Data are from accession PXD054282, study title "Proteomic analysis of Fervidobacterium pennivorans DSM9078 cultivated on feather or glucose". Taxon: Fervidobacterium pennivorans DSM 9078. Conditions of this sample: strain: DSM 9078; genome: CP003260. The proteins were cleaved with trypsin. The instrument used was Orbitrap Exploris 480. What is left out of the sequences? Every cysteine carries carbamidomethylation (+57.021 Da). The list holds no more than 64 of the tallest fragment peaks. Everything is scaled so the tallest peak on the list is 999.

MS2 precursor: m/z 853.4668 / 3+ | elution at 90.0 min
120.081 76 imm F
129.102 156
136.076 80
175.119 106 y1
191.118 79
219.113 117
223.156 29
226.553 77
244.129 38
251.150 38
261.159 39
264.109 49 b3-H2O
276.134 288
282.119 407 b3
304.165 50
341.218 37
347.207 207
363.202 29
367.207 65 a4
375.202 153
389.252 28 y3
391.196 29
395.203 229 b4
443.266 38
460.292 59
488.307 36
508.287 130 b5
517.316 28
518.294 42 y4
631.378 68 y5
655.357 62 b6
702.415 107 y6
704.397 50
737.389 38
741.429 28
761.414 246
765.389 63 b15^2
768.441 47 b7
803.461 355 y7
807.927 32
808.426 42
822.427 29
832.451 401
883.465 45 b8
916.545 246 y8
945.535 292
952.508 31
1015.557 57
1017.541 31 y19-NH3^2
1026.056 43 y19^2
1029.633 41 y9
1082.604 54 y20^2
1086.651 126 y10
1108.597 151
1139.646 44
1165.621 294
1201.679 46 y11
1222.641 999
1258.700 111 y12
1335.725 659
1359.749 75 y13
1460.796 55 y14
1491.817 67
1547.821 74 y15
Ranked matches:
1. SGHIIFLDKSTTGDGLITALETIR | 0.99
Mass error: +1.3 ppm
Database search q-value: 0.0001
From protein: Phosphoglucosamine mutase (glmM, H9UDB5)